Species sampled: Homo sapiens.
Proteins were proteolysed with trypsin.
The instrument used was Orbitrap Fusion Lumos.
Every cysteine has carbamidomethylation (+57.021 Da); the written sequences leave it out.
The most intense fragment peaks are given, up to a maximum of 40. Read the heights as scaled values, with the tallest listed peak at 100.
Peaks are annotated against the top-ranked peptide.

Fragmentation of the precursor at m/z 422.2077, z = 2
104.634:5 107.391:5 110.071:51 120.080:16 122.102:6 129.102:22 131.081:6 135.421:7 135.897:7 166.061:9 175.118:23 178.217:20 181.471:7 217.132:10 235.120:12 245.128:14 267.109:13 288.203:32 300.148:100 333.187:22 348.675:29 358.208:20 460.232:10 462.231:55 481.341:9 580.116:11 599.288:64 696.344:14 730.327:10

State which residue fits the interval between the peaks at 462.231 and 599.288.
Observed 137.057, residue mass 137.059, matched to histidine (H).

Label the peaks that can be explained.
175.118 (y1) | 333.187 (y3) | 462.231 (y4) | 599.288 (y5) | 300.148 (y5(2+)) | 696.344 (y6) | 348.675 (y6(2+)) | 245.128 (b2) | 217.132 (a2) | 235.120 (int PH) | 267.109 (int HE) | 110.071 (imm. H) | 120.080 (imm. F)

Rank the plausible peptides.
FPHESAR
Match probability: 99%
Competing matches: none found

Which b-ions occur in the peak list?
b2.

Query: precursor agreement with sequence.
Error in ppm: -3.1 (calculated m/z 422.2090).

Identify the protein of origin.
Superkiller complex protein 3 (SKIC3, Q6PGP7), residues 215 to 221.